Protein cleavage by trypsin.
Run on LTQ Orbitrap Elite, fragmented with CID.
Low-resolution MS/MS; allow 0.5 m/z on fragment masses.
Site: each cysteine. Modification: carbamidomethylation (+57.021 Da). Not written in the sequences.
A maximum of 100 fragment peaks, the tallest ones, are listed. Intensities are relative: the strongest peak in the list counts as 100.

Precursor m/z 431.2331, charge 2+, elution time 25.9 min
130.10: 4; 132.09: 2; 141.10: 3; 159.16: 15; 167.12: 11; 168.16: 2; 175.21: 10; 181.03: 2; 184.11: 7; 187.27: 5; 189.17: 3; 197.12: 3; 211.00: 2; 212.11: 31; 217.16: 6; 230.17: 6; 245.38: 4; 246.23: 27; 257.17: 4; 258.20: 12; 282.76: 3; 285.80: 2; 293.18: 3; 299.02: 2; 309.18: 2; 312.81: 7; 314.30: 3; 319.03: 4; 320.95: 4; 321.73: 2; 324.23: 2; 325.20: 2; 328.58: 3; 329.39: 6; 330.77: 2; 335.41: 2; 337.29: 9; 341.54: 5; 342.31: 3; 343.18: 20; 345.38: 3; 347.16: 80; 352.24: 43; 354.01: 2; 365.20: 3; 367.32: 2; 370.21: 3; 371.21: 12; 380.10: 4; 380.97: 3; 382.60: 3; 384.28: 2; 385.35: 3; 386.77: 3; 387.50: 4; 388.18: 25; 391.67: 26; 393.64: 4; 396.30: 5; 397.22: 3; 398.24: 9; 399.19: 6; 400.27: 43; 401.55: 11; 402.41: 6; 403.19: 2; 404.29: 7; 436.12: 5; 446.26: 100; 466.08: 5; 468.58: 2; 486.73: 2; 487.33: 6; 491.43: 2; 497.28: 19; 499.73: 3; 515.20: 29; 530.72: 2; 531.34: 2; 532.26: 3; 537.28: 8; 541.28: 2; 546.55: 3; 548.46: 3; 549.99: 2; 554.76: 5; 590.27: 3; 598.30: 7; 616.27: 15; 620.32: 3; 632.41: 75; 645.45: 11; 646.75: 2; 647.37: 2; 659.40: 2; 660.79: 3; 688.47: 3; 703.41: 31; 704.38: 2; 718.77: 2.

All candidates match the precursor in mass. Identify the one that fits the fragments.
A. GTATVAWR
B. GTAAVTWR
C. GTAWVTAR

GTAWVTAR, choice C.

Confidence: firm
Matched peaks: 175.21 y1; 246.23 y2; 347.16 y3; 446.26 y4; 632.41 y5; 703.41 y6; 352.24 y6^2; 230.17 b3; 515.20 b5; 616.27 b6; 141.10 b2-H2O; 212.11 b3-H2O; 398.24 b4-H2O; 497.28 b5-H2O; 598.30 b6-H2O; 388.18 a4; 704.38 y6 13C